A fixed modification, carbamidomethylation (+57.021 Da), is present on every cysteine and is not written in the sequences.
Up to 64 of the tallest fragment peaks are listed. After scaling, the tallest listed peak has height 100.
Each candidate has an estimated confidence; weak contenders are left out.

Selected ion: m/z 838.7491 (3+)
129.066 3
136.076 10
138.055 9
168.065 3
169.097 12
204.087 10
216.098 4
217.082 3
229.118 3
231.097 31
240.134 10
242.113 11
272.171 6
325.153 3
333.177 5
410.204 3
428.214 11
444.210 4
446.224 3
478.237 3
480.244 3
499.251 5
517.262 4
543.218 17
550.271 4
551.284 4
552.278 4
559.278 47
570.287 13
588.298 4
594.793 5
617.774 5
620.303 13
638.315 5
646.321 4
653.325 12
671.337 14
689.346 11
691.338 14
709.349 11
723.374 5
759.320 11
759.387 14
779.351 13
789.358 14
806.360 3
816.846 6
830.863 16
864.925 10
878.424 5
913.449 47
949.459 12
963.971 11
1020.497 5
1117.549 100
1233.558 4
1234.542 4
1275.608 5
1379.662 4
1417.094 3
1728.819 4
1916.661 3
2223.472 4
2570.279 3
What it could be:
1. TSASVAATPPPSTASAPAAVNSSASADK - 0.90
Monoisotopic mass: 2513.2245 Da; Mass error: +0.4 ppm; Backbone bonds with an ion: 13 of 27; Protein: Poly [ADP-ribose] polymerase 1 (PARP1, P09874); Residues: 361-388; Measured neutral mass: 2513.225 Da; Order not fixed by the main ion series: T1-V5, P10-A14, N21-S25, A26-K28
Interpreted peaks: 169.097 = internal AP, 240.134 = internal APA, 242.113 = b3-H2O, 333.177 = y3, 428.214 = b5-H2O, 444.210 = internal PSTAS, 446.224 = b5, 480.244 = internal PPPST, 499.251 = b6-H2O, 517.262 = b6, 550.271 = y12-H2O++, 551.284 = internal PPPSTA, 559.278 = y12++, 570.287 = b7-H2O, 588.298 = b7, 594.793 = y13++, 638.315 = y14++, 671.337 = b8-H2O, 689.346 = b8, 779.351 = y8, 864.925 = y19++, 878.424 = y9, 913.449 = y20++, 949.459 = y10, 963.971 = y21++, 1020.497 = y11, 1117.549 = y12, 1275.608 = y14

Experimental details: Species sampled: Homo sapiens. Sample details: material: cells; strain: 143B.TK- and its rho0 derivative (mixed); method: SILAC labelling, Q Exactive; silac mix: rho0 cells versus parental 143B.TK- cells. The fragments were produced by HCD.